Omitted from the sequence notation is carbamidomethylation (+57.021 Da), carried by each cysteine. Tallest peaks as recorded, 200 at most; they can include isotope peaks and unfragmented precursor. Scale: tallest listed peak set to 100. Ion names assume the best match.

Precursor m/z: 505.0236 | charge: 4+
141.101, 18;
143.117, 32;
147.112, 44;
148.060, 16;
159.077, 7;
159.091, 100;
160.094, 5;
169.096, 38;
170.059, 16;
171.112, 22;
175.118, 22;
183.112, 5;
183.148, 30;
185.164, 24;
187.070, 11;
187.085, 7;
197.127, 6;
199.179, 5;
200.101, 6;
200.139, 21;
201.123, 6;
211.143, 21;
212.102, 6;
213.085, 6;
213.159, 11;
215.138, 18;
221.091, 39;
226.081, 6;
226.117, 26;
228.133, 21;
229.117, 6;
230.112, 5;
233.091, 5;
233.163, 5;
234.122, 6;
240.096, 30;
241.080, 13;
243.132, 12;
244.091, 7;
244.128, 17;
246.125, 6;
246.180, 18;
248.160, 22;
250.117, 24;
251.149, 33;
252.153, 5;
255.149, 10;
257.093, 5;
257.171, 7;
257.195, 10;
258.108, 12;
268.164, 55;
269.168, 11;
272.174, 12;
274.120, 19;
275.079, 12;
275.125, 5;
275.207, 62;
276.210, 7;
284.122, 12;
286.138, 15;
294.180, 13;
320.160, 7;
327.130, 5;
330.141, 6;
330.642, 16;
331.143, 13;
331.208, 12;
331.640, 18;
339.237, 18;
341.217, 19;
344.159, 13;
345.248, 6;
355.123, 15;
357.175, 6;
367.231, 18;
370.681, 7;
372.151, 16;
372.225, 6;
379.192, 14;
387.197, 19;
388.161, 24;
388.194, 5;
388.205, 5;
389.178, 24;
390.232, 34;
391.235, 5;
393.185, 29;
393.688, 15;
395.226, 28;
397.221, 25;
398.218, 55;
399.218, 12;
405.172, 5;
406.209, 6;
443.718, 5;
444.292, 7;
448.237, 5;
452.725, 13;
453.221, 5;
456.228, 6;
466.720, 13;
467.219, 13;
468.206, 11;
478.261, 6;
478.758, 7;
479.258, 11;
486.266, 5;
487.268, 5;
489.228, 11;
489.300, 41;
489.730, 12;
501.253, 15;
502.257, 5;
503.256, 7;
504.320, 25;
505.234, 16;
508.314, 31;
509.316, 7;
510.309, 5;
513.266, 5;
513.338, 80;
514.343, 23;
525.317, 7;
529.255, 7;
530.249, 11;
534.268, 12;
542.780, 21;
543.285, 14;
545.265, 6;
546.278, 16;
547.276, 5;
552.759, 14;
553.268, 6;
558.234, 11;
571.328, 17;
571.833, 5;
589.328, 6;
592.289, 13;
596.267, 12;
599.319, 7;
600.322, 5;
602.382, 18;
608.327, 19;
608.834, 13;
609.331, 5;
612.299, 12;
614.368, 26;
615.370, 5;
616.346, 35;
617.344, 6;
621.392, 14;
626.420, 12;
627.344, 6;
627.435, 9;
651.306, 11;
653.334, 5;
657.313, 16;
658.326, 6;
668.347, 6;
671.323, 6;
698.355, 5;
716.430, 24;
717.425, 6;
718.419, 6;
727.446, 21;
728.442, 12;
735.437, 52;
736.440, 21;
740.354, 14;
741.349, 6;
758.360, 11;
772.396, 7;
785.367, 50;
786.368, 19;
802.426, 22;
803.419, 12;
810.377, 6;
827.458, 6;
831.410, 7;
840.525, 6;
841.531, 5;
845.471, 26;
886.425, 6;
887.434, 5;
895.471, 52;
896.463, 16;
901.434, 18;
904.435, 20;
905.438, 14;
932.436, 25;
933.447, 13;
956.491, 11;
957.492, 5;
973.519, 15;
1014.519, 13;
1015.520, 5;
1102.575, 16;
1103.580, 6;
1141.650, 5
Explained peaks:
| m/z | ion |
|---|---|
| 147.112 | y1+ +K |
| 275.207 | y2+ +K |
| 390.232 | y3+ +D |
| 489.300 | y4+ +V |
| 602.382 | y5+ +L |
| 716.430 | y6+ +N |
| 845.471 | y7+ +E |
| 973.519 | y8+ +Q |
| 1102.575 | y9+ +E |
| 608.327 | y10++ +L |
| 406.209 | b3+ +NYK |
| 503.256 | b4+ +P |
| 616.346 | b5+ +I |
| 802.426 | b6+ +W |
| 257.195 | y2-H2O+ |
| 372.225 | y3-H2O+ |
| 827.458 | y7-H2O+ |
| 956.491 | y8-NH3+ |
| 478.261 | y8-H2O++ |
| 478.758 | y8-NH3++ |
| 542.780 | y9-H2O++ |
| 388.194 | b3-H2O+ |
| 389.178 | b3-NH3+ |
| 243.132 | b4-H2O++ |
| 599.319 | b5-NH3+ |
| 250.117 | a2+ |
| 339.237 | int KPI |
| 357.175 | int ENL |
| 372.151 | int QEN |
| 397.221 | int PIW |
| 510.309 | int PIWL |
| 525.317 | int KPIW |
| 159.091 | W immonium |
| 160.094 | W immonium iso1 |
| 276.210 | y2+ iso1 |
| 391.235 | y3+ iso1 |
| 543.285 | y9-H2O++ iso1 |
| 600.322 | b5-NH3+ iso1 |
| 608.834 | y10++ iso1 |
| 609.331 | y10++ iso2 |
| 617.344 | b5+ iso1 |
| 957.492 | y8-NH3+ iso1 |
| 1103.580 | y9+ iso1 |
Best candidate: NYKPIWLEQENLVDKK (0.99)
Modified residues: none; Theoretical neutral mass: 2016.0680 Da; Precursor mass error: -1.4 ppm; Protein's organism: Mytilus edulis

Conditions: The sample was prepared from Mytilus edulis. The sample: material: digestive gland mitochondria; extract: phosphoprotein enrichment; treatment: hypoxia-reoxygenation (10 min anoxia, 15 min reoxygenation). Digestion protease: trypsin. For these measurements the instrument was Q Exactive.